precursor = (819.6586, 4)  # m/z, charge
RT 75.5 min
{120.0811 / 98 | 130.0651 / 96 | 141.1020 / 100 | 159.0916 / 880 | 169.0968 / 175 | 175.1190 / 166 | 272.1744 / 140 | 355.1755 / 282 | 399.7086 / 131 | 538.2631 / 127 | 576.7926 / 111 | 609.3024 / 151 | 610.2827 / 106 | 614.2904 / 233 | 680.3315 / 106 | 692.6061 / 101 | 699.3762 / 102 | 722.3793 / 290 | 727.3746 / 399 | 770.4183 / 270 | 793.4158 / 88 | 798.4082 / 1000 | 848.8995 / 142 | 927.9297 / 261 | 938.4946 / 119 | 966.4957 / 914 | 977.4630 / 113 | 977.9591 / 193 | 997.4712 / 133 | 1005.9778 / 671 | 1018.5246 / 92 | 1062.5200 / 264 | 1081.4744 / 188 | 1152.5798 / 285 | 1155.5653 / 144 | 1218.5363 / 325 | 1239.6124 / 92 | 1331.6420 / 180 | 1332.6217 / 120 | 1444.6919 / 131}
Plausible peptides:
- RDDLGGLAPAWIGVGTHDLLHDEDLAYAER (99%)
Monoisotopic mass: 3274.6007 Da
Error: +1.4 ppm
Matched intensity: 90%
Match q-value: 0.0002
Neutral mass: 3274.605 Da
Explained peaks: {"b8": 798.4082, "b10": 966.4957, "immonium W": 159.0916, "y18 2+": 1005.9778, "b7": 727.3746, "y10": 1218.5363, "y6": 722.3793, "b11": 1152.5798, "internal PAW": 355.1755, "a8": 770.4183, "y19 2+": 1062.5200, "y16 2+": 927.9297, "b6": 614.2904, "y17 2+ M+1": 977.9591, "y9": 1081.4744, "y11": 1331.6420, "internal AP": 169.0968, "y1": 175.1190, "y5": 609.3024, "b22 2+": 1155.5653, "y14 2+": 848.8995, "y18-NH3 2+": 997.4712, "b8 2+": 399.7086, "y12": 1444.6919, "y4": 538.2631, "a10": 938.4946, "y17 2+": 977.4630, "b11 2+": 576.7926, "a7": 699.3762, "internal AP-CO": 141.1020, "y22 2+": 1239.6124}

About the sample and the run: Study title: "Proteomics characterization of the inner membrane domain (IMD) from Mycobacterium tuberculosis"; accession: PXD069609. Organism(s): Mycobacterium tuberculosis TBR27. The sample: material: inner membrane domain fraction; medium: Middlebrook 7H9 with OADC. The proteins were cleaved with trypsin. MS instrument: Q Exactive.